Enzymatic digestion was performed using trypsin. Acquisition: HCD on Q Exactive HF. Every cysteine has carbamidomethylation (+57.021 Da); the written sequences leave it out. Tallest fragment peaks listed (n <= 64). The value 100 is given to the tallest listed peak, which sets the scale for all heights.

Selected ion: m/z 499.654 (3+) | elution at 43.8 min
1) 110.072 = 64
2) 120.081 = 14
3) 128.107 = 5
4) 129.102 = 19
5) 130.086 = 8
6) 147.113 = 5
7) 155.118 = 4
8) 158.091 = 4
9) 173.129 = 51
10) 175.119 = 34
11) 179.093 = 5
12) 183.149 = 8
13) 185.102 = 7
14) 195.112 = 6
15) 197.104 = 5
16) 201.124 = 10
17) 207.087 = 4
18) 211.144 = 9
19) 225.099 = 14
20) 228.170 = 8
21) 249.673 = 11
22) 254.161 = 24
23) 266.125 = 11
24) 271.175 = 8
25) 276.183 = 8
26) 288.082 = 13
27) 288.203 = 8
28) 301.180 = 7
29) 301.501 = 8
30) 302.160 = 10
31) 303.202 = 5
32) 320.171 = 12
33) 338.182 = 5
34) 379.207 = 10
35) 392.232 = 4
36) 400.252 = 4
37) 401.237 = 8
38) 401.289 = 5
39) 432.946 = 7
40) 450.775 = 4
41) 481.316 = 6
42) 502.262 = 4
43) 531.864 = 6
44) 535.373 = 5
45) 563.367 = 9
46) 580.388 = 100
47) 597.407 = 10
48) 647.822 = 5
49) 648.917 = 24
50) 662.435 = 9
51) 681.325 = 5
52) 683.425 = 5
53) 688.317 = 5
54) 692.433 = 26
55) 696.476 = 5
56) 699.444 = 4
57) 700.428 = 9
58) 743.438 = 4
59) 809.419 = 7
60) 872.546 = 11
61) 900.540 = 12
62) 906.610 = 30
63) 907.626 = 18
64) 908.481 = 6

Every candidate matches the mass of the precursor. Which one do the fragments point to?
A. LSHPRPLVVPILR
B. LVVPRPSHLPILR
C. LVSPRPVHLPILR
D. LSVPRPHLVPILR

A, which is LSHPRPLVVPILR.

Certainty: 99%
Assignments: y1 175.119, y2 288.203, y3 401.289, y4^2 249.673, y5 597.407, y6 696.476, y8 906.610, y9^2 531.864, y10^2 580.388, y11^2 648.917, y11^3 432.946, y12^2 692.433, b2 201.124, b3 338.182, b7^2 401.237, b8 900.540, b8^2 450.775, y1-NH3 158.091, y2-NH3 271.175, y4-NH3 481.316, y12-H2O^2 683.425, b3-H2O 320.171, b7-H2O^2 392.232, a2 173.129, a8 872.546, int(PL-CO) 183.149, int(SH-CO) 197.104, int(SH-H2O) 207.087, int(PL) 211.144, int(SH) 225.099, int(PR) 254.161, int(PRPLV) 563.367, int(PRPLVV) 662.435, Imm-H 110.072